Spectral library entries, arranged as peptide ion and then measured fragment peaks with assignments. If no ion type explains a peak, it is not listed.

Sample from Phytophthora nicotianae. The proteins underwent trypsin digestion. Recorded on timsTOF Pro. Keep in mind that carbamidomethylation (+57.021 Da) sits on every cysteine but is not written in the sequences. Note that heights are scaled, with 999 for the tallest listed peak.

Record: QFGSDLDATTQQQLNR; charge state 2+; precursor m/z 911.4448
(276.137, 19) = b2
(518.186, 17) = b5-NH3
(530.301, 26) = y4
(648.304, 14) = b6
(658.374, 47) = y5
(763.325, 11) = b7
(786.419, 37) = y6
(887.463, 33) = y7
(935.404, 12) = b9
(988.521, 60) = y8
(1059.556, 22) = y9
(1157.553, 20) = y10-NH3
(1164.532, 14) = b11
(1287.670, 13) = y11
(1821.887, 999) = precursor
Confidence: 0.99

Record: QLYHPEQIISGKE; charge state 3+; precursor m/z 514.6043
(375.679, 74) = b6-H2O^2
(439.712, 82) = b7-H2O^2
(500.762, 67) = y9^2
(508.598, 410) = precursor-H2O^3
(524.257, 86) = b4-H2O
(525.249, 296) = b4-NH3
(533.295, 174) = y5
(542.274, 143) = b4
(560.793, 69) = y10-NH3^2
(596.815, 65) = b10-NH3^2
(646.376, 309) = y6
(650.825, 288) = y11^2
(707.372, 264) = y12^2
(751.348, 161) = b6-NH3
(757.416, 135) = y7-NH3
(768.364, 252) = b6
(868.431, 67) = a7
(879.412, 999) = b7-NH3
(896.438, 182) = b7
(1000.527, 200) = y9
Confidence: 0.99